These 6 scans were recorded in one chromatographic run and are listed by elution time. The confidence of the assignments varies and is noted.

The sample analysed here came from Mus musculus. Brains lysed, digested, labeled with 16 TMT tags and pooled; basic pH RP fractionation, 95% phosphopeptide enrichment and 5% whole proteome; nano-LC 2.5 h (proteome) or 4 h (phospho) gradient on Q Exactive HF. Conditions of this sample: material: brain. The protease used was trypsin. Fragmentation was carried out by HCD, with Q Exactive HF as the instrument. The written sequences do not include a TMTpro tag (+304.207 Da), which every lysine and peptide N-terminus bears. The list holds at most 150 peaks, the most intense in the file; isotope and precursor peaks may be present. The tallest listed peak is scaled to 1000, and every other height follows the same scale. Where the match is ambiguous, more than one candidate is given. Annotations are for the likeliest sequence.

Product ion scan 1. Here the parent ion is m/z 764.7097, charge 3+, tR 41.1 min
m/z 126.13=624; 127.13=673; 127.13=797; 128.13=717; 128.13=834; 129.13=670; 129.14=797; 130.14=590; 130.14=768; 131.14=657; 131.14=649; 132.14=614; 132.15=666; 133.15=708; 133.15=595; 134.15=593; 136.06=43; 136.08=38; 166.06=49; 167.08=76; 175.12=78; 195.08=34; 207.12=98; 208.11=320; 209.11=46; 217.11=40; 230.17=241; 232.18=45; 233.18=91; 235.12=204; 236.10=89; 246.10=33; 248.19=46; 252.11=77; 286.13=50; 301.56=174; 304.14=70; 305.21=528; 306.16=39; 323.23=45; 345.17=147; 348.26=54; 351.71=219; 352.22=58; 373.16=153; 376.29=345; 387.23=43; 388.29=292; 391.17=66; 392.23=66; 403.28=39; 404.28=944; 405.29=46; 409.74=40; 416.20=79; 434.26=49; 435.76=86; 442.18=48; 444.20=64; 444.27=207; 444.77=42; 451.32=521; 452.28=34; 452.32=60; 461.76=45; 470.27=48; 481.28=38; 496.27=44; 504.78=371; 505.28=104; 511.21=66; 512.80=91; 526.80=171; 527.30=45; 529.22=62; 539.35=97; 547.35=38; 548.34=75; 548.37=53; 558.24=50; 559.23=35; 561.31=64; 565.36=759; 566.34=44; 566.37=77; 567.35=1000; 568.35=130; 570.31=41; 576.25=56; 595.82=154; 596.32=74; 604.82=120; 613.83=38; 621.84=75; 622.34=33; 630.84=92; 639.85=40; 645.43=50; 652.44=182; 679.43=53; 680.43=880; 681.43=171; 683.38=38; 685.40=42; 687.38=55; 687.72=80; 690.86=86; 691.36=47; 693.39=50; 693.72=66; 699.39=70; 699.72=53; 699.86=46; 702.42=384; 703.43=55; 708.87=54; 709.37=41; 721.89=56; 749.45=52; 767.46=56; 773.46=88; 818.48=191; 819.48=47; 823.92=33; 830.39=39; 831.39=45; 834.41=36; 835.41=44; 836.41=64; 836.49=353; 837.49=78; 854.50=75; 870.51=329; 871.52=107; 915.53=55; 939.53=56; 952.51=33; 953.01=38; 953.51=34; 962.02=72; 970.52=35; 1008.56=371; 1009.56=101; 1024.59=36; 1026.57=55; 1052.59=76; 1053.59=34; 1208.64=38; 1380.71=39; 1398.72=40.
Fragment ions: 451.32 y1 +K, 565.36 y2 +N, 702.42 y3 +H, 351.71 y3^2, 773.46 y4 +A, 387.23 y4^2, 870.51 y5 +P, 435.76 y5^2, 404.28 b1 +V, 567.35 b2 +Y, 680.43 b3 +I, 767.46 b4 +S, 547.35 y2-H2O, 548.34 y2-NH3, 685.40 y3-NH3, 939.53 y6-H3PO4, 470.27 y6-H3PO4^2, 1026.57 y7-H3PO4, 630.84 y9-H3PO4^2, 749.45 b4-H2O, 836.49 b5-H3PO4, 376.29 a1, 539.35 a2, 652.44 a3, 207.12 PH-CO internal, 235.12 PH internal, 252.11 HN internal, 306.16 PAH internal, 136.08 Y immonium, 305.21 cleaved tag, 126.13 reporter, 127.13 reporter, 127.13 reporter, 128.13 reporter, 128.13 reporter, 129.13 reporter, 129.14 reporter, 130.14 reporter, 130.14 reporter, 131.14 reporter, 131.14 reporter, 132.14 reporter, 132.15 reporter, 133.15 reporter, 133.15 reporter, 134.15 reporter, 352.22 y3^2 13C, 405.29 b1 13C, 452.32 y1 13C, 566.37 y2 13C, 568.35 b2 13C, 681.43 b3 13C, 703.43 y3 13C, 837.49 b5-H3PO4 13C, 871.52 y5 13C
Rank 1: VYISS[Phospho]PHSS[Phospho]PAHNK
Assignment confidence: fairly confident, 90%
Runners-up: none in contention
Mass error: +3.3 ppm; Source protein: WD repeat-containing protein 11 (Wdr11, Q8K1X1)

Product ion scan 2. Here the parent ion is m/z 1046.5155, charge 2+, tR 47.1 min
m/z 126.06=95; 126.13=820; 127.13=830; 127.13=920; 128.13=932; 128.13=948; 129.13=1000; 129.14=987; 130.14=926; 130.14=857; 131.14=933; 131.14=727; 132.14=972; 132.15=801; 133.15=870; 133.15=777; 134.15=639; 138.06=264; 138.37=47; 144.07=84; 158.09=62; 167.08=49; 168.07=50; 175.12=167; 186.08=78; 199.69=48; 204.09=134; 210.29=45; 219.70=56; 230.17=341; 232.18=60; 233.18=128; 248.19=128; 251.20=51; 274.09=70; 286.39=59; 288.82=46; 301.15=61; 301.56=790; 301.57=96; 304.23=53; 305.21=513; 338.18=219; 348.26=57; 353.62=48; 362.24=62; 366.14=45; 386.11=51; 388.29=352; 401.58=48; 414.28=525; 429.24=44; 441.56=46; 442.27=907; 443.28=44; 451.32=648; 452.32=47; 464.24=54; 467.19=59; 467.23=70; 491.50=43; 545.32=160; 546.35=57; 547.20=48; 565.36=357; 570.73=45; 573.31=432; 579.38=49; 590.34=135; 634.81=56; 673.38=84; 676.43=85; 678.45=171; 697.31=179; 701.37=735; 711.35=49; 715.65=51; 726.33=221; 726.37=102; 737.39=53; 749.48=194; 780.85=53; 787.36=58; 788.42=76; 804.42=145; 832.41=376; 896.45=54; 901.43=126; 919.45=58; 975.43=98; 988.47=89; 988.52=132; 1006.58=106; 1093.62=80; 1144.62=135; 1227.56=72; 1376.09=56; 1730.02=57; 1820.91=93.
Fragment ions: 451.32 y1 +K, 565.36 y2 +N, 678.45 y3 +L, 749.48 y4 +A, 1006.58 y6 +QE, 442.27 b1 +H, 573.31 b2 +M, 701.37 b3 +Q, 832.41 b4 +M, 919.45 b5 +S, 901.43 b5-H2O, 988.47 b6-H3PO4, 414.28 a1, 545.32 a2, 673.38 a3, 804.42 a4, 305.21 cleaved tag, 126.13 reporter, 127.13 reporter, 127.13 reporter, 128.13 reporter, 128.13 reporter, 129.13 reporter, 129.14 reporter, 130.14 reporter, 130.14 reporter, 131.14 reporter, 131.14 reporter, 132.14 reporter, 132.15 reporter, 133.15 reporter, 133.15 reporter, 134.15 reporter, 443.28 b1 13C, 452.32 y1 13C
Rank 1: HMQMSS[Phospho]QEALNK
Assignment confidence: tentative, 60%
Runners-up: HMQMS[Phospho]SQEALNK (doubtful, 35%)
Source protein: Voltage-dependent R-type calcium channel subunit alpha-1E (Cacna1e, Q61290)

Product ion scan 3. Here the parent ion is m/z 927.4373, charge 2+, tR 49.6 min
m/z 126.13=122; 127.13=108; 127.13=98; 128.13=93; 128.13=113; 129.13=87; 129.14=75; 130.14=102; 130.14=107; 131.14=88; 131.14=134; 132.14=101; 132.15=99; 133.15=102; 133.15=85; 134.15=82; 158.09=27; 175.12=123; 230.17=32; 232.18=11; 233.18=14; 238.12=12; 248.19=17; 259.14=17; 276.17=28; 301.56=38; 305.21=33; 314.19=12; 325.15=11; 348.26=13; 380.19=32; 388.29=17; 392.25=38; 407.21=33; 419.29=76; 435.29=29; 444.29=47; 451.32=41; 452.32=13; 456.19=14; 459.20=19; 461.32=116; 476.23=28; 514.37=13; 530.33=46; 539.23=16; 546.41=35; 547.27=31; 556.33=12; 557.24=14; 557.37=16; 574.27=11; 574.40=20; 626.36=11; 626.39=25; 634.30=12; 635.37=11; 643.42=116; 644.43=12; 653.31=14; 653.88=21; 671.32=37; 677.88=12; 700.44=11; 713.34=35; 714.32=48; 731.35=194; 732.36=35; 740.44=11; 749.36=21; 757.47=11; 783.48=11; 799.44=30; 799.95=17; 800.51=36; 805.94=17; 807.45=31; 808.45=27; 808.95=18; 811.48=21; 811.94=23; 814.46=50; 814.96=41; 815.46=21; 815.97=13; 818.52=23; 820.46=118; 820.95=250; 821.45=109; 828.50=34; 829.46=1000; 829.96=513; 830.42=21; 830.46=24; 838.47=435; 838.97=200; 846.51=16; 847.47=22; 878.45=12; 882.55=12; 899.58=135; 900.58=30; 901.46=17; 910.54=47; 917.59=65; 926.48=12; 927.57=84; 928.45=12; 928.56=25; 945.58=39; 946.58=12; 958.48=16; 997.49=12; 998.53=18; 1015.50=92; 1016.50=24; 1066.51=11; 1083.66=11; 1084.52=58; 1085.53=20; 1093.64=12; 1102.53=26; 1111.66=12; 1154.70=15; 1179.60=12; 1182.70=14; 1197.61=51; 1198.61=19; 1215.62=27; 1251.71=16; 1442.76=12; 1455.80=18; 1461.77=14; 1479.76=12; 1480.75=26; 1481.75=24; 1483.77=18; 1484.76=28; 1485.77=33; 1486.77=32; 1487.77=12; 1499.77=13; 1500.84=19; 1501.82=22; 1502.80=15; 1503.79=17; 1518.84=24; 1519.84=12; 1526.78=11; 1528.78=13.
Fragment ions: 175.12 y1 +R, 276.17 y2 +T, 407.21 y3 +M, 557.24 y11^2, 461.32 b1 +R, 574.40 b2 +L, 158.09 y1-NH3, 259.14 y2-NH3, 476.23 y4-H3PO4, 547.27 y5-H3PO4, 634.30 y6-H3PO4, 731.35 y7-H3PO4, 830.42 y8-H3PO4, 456.19 y8-NH3^2, 901.46 y9-H3PO4, 958.48 y10-H3PO4, 1015.50 y11-H3PO4, 557.37 b2-NH3, 643.42 b3-H3PO4, 700.44 b4-H3PO4, 757.47 b5-H3PO4, 828.50 b6-H3PO4, 1111.66 b9-H3PO4, 556.33 b9-H3PO4^2, 1182.70 b10-H3PO4, 546.41 a2, 878.45 precursor-H3PO4^2, 305.21 cleaved tag, 126.13 reporter, 127.13 reporter, 127.13 reporter, 128.13 reporter, 128.13 reporter, 129.13 reporter, 129.14 reporter, 130.14 reporter, 130.14 reporter, 131.14 reporter, 131.14 reporter, 132.14 reporter, 132.15 reporter, 133.15 reporter, 133.15 reporter, 134.15 reporter, 644.43 b3-H3PO4 13C, 732.36 y7-H3PO4 13C, 1016.50 y11-H3PO4 13C
Rank 1: RLS[Phospho]GGAVPSAS[Phospho]MTR
Assignment confidence: confident, 99%
Runners-up: none in contention
Mass error: +0.4 ppm; Source protein: Protein NDRG4 (Ndrg4, Q8BTG7)

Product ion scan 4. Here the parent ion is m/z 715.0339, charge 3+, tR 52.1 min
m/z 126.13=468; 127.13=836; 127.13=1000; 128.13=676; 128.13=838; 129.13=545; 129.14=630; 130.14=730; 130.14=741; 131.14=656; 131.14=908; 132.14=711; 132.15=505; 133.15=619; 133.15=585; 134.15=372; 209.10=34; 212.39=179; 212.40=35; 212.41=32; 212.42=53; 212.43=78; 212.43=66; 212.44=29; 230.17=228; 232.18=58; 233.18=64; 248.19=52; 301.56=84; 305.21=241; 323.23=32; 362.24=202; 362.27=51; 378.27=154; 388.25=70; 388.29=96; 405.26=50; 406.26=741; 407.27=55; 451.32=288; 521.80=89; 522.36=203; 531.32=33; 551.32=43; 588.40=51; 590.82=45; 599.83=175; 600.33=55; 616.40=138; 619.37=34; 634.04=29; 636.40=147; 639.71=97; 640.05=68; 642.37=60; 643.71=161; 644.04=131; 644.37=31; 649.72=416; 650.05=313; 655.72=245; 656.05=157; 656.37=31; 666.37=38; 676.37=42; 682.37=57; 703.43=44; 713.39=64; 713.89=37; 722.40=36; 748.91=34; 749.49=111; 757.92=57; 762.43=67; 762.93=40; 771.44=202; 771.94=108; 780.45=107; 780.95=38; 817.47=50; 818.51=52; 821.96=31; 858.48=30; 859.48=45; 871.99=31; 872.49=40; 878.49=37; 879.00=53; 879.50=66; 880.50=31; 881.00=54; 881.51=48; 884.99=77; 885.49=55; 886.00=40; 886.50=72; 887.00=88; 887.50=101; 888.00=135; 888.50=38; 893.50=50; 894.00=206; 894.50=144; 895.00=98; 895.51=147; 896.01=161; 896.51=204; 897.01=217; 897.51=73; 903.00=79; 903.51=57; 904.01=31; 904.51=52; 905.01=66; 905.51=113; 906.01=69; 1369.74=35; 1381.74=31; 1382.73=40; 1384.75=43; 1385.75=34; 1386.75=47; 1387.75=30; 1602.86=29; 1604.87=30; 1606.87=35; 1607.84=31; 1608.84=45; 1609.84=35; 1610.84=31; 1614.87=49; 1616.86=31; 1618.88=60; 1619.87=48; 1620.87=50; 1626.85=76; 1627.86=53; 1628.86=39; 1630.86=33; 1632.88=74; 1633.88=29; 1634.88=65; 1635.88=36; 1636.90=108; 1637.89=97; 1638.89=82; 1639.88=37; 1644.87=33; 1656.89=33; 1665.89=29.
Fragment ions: 451.32 y1 +K, 522.36 y2 +A, 636.40 y3 +N, 749.49 y4 +L, 406.26 b1 +T, 616.40 b3 +PL, 703.43 b4 +S, 817.47 b5 +N, 619.37 y3-NH3, 818.51 y5-H3PO4, 531.32 y7-H3PO4^2, 886.50 b6-H3PO4, 521.80 b7-H3PO4^2, 378.27 a1, 588.40 a3, 682.37 precursor-H3PO4^3, 305.21 cleaved tag, 126.13 reporter, 127.13 reporter, 127.13 reporter, 128.13 reporter, 128.13 reporter, 129.13 reporter, 129.14 reporter, 130.14 reporter, 130.14 reporter, 131.14 reporter, 131.14 reporter, 132.14 reporter, 132.15 reporter, 133.15 reporter, 133.15 reporter, 134.15 reporter, 407.27 b1 13C
Rank 1: TPLSNS[Phospho]RSS[Phospho]LNAK
Assignment confidence: tentative, 60%
Runners-up: TPLSNS[Phospho]RS[Phospho]SLNAK (doubtful, 35%)
Source protein: A-type voltage-gated potassium channel KCND2 (Kcnd2, Q9Z0V2)

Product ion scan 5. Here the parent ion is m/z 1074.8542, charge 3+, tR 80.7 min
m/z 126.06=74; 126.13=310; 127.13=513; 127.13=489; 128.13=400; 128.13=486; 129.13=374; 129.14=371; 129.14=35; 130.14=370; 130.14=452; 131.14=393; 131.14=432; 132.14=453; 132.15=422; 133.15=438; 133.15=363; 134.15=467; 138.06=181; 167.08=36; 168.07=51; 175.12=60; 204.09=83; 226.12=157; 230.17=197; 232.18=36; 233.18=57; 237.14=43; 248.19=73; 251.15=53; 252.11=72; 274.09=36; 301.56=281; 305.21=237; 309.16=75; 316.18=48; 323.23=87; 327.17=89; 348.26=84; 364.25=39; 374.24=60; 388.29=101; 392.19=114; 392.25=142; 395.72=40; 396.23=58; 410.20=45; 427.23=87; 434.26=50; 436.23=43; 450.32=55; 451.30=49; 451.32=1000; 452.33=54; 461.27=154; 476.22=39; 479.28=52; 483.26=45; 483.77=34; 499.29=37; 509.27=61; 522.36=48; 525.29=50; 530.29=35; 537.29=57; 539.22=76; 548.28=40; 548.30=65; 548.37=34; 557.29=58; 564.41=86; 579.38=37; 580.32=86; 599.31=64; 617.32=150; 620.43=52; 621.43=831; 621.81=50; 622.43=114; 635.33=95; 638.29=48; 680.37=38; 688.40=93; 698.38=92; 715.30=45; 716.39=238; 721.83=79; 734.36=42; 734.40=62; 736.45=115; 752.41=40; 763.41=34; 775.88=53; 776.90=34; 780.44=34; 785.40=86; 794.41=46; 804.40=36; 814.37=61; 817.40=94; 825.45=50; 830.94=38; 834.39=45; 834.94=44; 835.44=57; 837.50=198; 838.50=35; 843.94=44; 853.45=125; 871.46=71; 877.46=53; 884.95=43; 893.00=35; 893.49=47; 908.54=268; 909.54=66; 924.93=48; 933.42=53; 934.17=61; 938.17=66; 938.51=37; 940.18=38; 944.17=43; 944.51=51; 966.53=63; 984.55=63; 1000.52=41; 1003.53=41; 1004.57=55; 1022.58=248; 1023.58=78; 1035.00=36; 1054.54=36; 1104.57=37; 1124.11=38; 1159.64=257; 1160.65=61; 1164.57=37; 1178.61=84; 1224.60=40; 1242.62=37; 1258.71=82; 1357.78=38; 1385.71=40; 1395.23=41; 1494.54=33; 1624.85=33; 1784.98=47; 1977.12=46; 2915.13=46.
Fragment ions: 451.32 y1 +K, 564.41 y2 +I, 621.43 y3 +G, 736.45 y4 +D, 837.50 y5 +T, 908.54 y6 +A, 1022.58 y7 +N, 1159.64 y8 +H, 580.32 y8^2, 1258.71 y9 +V, 1357.78 y10 +V, 392.25 b1 +S, 479.28 b2 +S, 1004.57 y7-H2O, 461.27 b2-H2O, 548.30 b3-H3PO4, 635.33 b4-H3PO4, 715.30 b4-H2O, 734.40 b5-H3PO4, 814.37 b5-H2O, 871.46 b6-H3PO4, 436.23 b6-H3PO4^2, 476.22 b6-H2O^2, 984.55 b7-H3PO4, 364.25 a1, 226.12 PQ internal, 237.14 VH internal, 251.15 HL internal, 252.11 HN internal, 305.21 cleaved tag, 126.13 reporter, 127.13 reporter, 127.13 reporter, 128.13 reporter, 128.13 reporter, 129.13 reporter, 129.14 reporter, 129.14 reporter, 130.14 reporter, 130.14 reporter, 131.14 reporter, 131.14 reporter, 132.14 reporter, 132.15 reporter, 133.15 reporter, 133.15 reporter, 134.15 reporter, 452.33 y1 13C, 622.43 y3 13C, 838.50 y5 13C, 909.54 y6 13C, 1023.58 y7 13C, 1160.65 y8 13C
Rank 1: SSS[Phospho]SVHLM[Oxidation]EPQT[Phospho]TVVHNATDGIK
Assignment confidence: tentative, 45%
Runners-up: SSS[Phospho]SVHLM[Oxidation]EPQTT[Phospho]VVHNATDGIK (doubtful, 25%); SSSS[Phospho]VHLM[Oxidation]EPQT[Phospho]TVVHNATDGIK (doubtful, 10%); SS[Phospho]SSVHLM[Oxidation]EPQT[Phospho]TVVHNATDGIK (doubtful, 5%)
Source protein: Calcium/calmodulin-dependent protein kinase II gamma (Camk2g, A0A286YCB8)

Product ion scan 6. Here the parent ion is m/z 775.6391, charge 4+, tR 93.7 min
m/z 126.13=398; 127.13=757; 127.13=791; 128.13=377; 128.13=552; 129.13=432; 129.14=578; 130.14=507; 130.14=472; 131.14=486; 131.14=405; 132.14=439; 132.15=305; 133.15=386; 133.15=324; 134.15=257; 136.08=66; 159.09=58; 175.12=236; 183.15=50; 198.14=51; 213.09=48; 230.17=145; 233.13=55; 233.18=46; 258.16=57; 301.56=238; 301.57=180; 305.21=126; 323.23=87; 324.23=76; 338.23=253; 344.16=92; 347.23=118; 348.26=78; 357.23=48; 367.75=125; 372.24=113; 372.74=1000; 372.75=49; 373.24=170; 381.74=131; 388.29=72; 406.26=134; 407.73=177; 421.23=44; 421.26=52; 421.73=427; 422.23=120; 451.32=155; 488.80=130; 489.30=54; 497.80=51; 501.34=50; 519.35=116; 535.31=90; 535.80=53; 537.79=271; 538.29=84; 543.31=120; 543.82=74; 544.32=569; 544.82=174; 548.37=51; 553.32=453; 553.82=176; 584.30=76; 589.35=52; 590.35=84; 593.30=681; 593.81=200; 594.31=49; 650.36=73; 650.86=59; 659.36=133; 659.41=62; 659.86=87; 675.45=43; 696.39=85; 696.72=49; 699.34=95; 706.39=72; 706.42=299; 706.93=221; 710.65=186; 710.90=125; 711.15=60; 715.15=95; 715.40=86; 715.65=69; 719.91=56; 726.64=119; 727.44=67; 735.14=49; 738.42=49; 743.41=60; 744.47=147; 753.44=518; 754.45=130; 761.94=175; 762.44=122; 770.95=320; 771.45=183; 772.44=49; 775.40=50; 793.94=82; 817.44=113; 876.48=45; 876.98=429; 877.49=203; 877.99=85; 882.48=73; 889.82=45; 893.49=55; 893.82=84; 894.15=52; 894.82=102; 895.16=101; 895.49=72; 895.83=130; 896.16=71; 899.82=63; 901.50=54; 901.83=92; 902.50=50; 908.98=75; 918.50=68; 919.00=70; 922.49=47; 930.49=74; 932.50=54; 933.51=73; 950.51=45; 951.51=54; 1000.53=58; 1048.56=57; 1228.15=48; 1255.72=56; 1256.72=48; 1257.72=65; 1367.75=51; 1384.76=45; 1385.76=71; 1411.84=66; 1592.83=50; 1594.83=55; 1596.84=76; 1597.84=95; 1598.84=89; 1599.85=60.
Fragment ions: 175.12 y1 +R, 421.23 y3 +VM[Oxidation], 817.44 y6 +PIW, 738.42 y9^2 +PKE, 908.98 y12^2 +PDE, 406.26 b1 +T, 519.35 b2 +I, 675.45 b3 +R, 338.23 b3^2, 421.73 b4^2 +S[Phospho], 258.16 y2-CH4SO, 357.23 y3-CH4SO, 543.31 y4-CH4SO, 753.44 y6-CH4SO, 882.48 y7-CH4SO, 1411.84 y9-CH4SO, 706.42 y9-CH4SO^2, 793.94 y10-H2O^2, 876.98 y12-CH4SO^2, 950.51 y13-H3PO4^2, 501.34 b2-H2O, 744.47 b4-H3PO4, 372.74 b4-H3PO4^2, 421.26 b5-H3PO4^2, 593.30 b7-H3PO4^2, 699.34 b9-H3PO4^2, 659.41 EPK internal, 1000.53 PDEPKE internal, 136.08 Y immonium, 159.09 W immonium, 305.21 cleaved tag, 126.13 reporter, 127.13 reporter, 127.13 reporter, 128.13 reporter, 128.13 reporter, 129.13 reporter, 129.14 reporter, 130.14 reporter, 130.14 reporter, 131.14 reporter, 131.14 reporter, 132.14 reporter, 132.15 reporter, 133.15 reporter, 133.15 reporter, 134.15 reporter, 373.24 b4-H3PO4^2 13C, 422.23 b4^2 13C, 593.81 b7-H3PO4^2 13C, 594.31 b7-H3PO4^2 13C2, 706.93 y9-CH4SO^2 13C, 754.45 y6-CH4SO 13C, 877.49 y12-CH4SO^2 13C, 877.99 y12-CH4SO^2 13C2
Rank 1: TIRS[Phospho]PYT[Phospho]PDEPKEPIWVM[Oxidation]R
Assignment confidence: fairly confident, 95%
Runners-up: none in contention
Mass error: +2.4 ppm; Source protein: Amyloid-beta A4 precursor protein-binding family A member 1 (Apba1, B2RUJ5)